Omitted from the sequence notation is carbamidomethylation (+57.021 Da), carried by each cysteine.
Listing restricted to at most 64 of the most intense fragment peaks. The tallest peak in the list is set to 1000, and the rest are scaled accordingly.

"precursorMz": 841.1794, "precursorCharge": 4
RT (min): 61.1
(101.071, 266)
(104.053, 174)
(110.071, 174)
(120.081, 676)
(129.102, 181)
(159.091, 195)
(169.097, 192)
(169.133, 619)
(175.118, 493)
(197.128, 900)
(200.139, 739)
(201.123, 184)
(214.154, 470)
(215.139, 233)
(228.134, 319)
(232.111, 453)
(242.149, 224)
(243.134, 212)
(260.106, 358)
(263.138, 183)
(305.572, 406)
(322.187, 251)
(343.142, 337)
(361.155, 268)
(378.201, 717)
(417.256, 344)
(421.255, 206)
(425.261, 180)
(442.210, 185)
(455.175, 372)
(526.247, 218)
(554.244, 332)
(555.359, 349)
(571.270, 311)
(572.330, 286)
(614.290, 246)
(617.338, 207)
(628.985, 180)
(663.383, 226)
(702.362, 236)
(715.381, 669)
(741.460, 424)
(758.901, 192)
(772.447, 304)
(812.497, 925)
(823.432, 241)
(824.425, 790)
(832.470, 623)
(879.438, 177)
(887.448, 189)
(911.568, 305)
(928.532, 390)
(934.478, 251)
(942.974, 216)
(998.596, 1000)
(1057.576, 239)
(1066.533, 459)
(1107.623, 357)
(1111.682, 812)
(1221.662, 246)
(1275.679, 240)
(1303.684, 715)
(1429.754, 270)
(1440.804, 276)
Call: ALHVLEMSANPLENNGIEPGAFEGVTVFHIR
ID confidence: 0.90
Mods: none; Molecular formula: C150H233N41O45S; Matched intensity: 23%; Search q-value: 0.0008; Protein: Asporin (Aspn, Q99MQ4); Location: 189-219; Species: Mus musculus; Specificity: one end was not made by the enzyme; Residues the ladder does not order: A1-H3, L5-E6, M7-N10, P11-E18, P19-G20, A21-F22, G24-V25, T26-V27, H29-I30
Peak labels:
(101.071, 266) ?
(104.053, 174) imm. M
(110.071, 174) imm. H
(120.081, 676) imm. F
(129.102, 181) ?
(159.091, 195) ?
(169.097, 192) ?
(169.133, 619) ?
(175.118, 493) y1
(197.128, 900) ?
(200.139, 739) ?
(201.123, 184) ?
(214.154, 470) ?
(215.139, 233) ?
(228.134, 319) ?
(232.111, 453) ?
(242.149, 224) ?
(243.134, 212) ?
(260.106, 358) ?
(263.138, 183) ?
(305.572, 406) ?
(322.187, 251) b3
(343.142, 337) ?
(361.155, 268) ?
(378.201, 717) ?
(417.256, 344) ?
(421.255, 206) b4
(425.261, 180) y3
(442.210, 185) ?
(455.175, 372) ?
(526.247, 218) ?
(554.244, 332) ?
(555.359, 349) ?
(571.270, 311) ?
(572.330, 286) y4
(614.290, 246) ?
(617.338, 207) ?
(628.985, 180) ?
(663.383, 226) b6
(702.362, 236) ?
(715.381, 669) y13^2+
(741.460, 424) ?
(758.901, 192) ?
(772.447, 304) y6
(812.497, 925) ?
(823.432, 241) ?
(824.425, 790) ?
(832.470, 623) ?
(879.438, 177) ?
(887.448, 189) ?
(911.568, 305) ?
(928.532, 390) y8
(934.478, 251) b9-H2O
(942.974, 216) ?
(998.596, 1000) ?
(1057.576, 239) y9
(1066.533, 459) b10
(1107.623, 357) ?
(1111.682, 812) ?
(1221.662, 246) ?
(1275.679, 240) y11
(1303.684, 715) ?
(1429.754, 270) y13
(1440.804, 276) ?

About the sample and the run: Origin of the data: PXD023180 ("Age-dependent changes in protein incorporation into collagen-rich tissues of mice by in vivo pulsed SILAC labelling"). The biological material was derived from Mus musculus. Sample conditions: treatment: pulsed SILAC heavy lysine diet. Protein digestion was performed with trypsin. The experiment used HCD for fragmentation.